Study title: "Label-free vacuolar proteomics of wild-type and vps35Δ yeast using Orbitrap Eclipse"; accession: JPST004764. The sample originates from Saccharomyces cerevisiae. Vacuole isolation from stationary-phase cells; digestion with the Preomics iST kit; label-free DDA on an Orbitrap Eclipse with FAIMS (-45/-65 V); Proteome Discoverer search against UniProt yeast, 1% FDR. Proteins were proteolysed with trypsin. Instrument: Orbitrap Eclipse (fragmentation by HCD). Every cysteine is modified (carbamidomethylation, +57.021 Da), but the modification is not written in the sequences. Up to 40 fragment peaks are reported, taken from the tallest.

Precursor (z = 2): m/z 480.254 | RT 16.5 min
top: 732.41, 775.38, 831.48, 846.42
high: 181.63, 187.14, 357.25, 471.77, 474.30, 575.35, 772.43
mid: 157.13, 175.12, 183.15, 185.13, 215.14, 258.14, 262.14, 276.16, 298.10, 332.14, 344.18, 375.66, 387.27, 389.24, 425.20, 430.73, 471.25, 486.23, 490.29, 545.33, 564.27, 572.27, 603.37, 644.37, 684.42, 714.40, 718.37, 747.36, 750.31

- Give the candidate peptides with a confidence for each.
  - IADDTSPLK: 0.98

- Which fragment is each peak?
  m/z 846.42: y8+
m/z 775.38: y7+
m/z 357.25: y3+
m/z 157.13: a2+
m/z 471.25: parent-H2O++
m/z 185.13: b2+
m/z 545.33: y5+
Probably co-isolated: KVEITLEK/2 at m/z 480.29, with y2+ 276.16, y3+ 389.24, y4+ 490.29, y5+ 603.37, b6+ 684.42, y6+ 732.41, y7+ 831.48